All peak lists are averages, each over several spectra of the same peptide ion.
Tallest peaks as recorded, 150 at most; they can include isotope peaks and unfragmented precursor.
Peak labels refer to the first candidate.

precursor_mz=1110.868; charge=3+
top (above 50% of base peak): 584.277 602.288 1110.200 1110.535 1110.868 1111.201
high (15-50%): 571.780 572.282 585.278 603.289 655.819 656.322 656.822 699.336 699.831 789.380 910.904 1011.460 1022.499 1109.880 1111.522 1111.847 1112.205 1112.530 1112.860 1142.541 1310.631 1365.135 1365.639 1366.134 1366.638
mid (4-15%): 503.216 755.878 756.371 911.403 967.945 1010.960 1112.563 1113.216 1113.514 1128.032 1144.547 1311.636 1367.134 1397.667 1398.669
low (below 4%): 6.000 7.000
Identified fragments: b5 (503.216), y10^2+ (571.780), y10^2+ M+1 (572.282), b6-H2O (584.277), b6-H2O M+1 (585.278), b6 (602.288), b6 M+1 (603.289), y12^2+ (655.819), y12^2+ M+1 (656.322), y12^2+ M+2 (656.822), b7 (699.336), y14^2+ (755.878), b8 (756.371), y7 (789.380), y10 (1142.541), y12 (1310.631), y12 M+1 (1311.636), y26^2+ (1365.135), y26^2+ M+1 (1365.639), y26^2+ M+2 (1366.134), y26^2+ M+3 (1366.638), y13 (1397.667), y13 M+1 (1398.669)
Matches: {"GVNMTVPGGTYGADQSWVLSPAPQQPMAEVSR": "90%"}
Chemical formula: C144H224N40O47S2
Theoretical neutral mass: 3329.5809 Da
Intensity explained: 52%
Bonds covered: 9 of 31

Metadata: Sample organism: Zea mays. Peptide fragmentation: CID.